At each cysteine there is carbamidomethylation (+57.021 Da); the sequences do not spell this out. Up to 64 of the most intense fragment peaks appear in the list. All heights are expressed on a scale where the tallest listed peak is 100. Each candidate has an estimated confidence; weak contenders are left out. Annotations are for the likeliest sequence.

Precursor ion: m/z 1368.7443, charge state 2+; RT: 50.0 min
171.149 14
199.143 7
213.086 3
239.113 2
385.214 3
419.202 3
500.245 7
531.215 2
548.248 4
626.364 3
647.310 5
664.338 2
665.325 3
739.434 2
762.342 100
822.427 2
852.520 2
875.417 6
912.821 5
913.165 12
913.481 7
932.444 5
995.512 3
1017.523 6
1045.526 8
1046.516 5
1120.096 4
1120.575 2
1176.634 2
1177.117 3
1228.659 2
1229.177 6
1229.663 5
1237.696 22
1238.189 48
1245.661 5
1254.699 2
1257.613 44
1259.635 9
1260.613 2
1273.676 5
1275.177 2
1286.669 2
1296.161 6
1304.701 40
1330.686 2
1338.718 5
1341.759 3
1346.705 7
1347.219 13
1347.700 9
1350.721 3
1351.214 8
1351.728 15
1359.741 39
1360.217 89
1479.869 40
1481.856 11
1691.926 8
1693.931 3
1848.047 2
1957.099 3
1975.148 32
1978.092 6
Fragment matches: 213.086: int. PD, 239.113: int. HT, 385.214: y3, 419.202: b3, 500.245: int. DREV, 531.215: b4-NH3, 548.248: b4, 626.364: y5, 647.310: b5, 739.434: y6, 762.342: b6, 852.520: y7, 875.417: b7, 932.444: b8, 1045.526: b9, 1120.096: b20(2+), 1176.634: b21(2+), 1229.177: y22-NH3(2+), 1237.696: y22(2+), 1238.189: y22(2+)+i, 1257.613: b11, 1286.669: b23-H2O(2+), 1359.741: prec-H2O(2+), 1360.217: prec-NH3(2+), 1479.869: y13, 1691.926: y15, 1957.099: y18-H2O, 1975.148: y18
Possible peptides: {"FDREVDIGIPDATGRLEILQIHTK": "99%"}
Error: +4.9 ppm
Intensity explained: 67%
Cleavages seen: 14 of 23
Precursor neutral mass: 2735.474 Da
Order not fixed by the main ion series: F1-D2, P10-D11, A12-E17, H22-K24

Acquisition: Derived from Homo sapiens. Proteolysis was carried out with trypsin. Fragmentation was carried out by HCD.